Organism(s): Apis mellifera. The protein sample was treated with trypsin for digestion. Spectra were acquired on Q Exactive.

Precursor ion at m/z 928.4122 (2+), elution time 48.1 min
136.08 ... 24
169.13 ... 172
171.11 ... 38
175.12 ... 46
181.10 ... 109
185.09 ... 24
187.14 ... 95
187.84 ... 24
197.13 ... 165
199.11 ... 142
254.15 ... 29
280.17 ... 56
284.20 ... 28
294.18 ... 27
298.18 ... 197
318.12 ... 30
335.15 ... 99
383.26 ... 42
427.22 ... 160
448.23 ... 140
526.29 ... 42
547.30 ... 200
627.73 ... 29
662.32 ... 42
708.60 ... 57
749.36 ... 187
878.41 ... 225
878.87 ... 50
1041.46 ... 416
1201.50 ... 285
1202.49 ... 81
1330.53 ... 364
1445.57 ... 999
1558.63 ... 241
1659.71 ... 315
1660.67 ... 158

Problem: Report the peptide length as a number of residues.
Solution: Length: 15 residues.

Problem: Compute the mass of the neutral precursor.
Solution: Take the m/z, subtract 1.00728, multiply what remains by 2, and you get 1854.810 Da.

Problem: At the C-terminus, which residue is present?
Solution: R, arginine.

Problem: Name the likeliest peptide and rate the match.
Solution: VPTIDEC(cam)YESDVIC(cam)R - 99%

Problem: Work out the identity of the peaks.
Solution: 136.08 -> immonium Y | 169.13 -> a2+ | 171.11 -> int(PT-CO) | 175.12 -> y1+ | 181.10 -> int(PT-H2O) | 197.13 -> b2+ | 199.11 -> int(PT) | 280.17 -> b3-H2O+ | 298.18 -> b3+ | 318.12 -> y2-NH3+ | 335.15 -> y2+ | 427.22 -> int(PTID) | 448.23 -> y3+ | 526.29 -> b5+ | 547.30 -> y4+ | 662.32 -> y5+ | 749.36 -> y6+ | 878.41 -> y7+ | 878.87 -> y14++ | 1041.46 -> y8+ | 1201.50 -> y9+ | 1330.53 -> y10+ | 1445.57 -> y11+ | 1558.63 -> y12+ | 1659.71 -> y13+

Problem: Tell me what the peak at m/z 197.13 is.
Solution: Ion b2+ is the peak at m/z 197.13: the first 2 residues (VP), charge 1+.

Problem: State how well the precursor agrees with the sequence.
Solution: The calculated m/z comes out at 928.4137, for an error of -1.6 ppm.

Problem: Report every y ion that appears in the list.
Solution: y1, y2, y3, y4, y5, y6, y7, y8, y9, y10, y11, y12, y13 and y14.